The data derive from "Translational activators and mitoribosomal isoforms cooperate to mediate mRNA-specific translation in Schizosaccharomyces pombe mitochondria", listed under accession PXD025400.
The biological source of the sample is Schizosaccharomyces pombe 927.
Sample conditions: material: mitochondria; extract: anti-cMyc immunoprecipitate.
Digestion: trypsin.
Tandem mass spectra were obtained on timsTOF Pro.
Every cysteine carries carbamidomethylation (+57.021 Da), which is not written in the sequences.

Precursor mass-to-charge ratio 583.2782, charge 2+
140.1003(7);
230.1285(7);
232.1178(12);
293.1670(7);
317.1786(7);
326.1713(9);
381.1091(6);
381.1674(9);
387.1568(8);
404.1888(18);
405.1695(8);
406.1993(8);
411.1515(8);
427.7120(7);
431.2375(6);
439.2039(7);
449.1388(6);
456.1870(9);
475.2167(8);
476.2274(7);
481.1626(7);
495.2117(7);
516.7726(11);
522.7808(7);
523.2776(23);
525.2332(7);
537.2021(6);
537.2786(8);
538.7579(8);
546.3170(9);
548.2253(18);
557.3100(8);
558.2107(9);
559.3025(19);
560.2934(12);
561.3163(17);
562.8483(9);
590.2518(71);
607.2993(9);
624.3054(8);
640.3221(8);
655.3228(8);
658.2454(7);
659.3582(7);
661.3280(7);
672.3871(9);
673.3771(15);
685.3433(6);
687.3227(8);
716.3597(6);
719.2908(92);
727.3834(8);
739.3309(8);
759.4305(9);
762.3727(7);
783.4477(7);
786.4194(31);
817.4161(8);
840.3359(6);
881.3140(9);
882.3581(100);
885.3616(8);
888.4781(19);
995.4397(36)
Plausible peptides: {"AVIYEADNDR": "very high"}
Modified residues: none | Calculated mass: 1164.5411 Da | Mass error: +0.6 ppm | Intensity explained: 40% | Backbone bonds with an ion: 5 of 9 | From protein: Large ribosomal subunit protein uL4m (yml6, O74801) | Observed mass: 1164.542 Da | Order taken from the database: A1-V2, A6-D7, N8-R10
Matched peaks: y3 +NDR at 404.1888, y5 +AD at 590.2518, y6 +E at 719.2908, y7 +Y at 882.3581, y8 +I at 995.4397, b7 at 762.3727, y3-NH3 at 387.1568, y9-H2O++ at 538.7579, int. IYE at 406.1993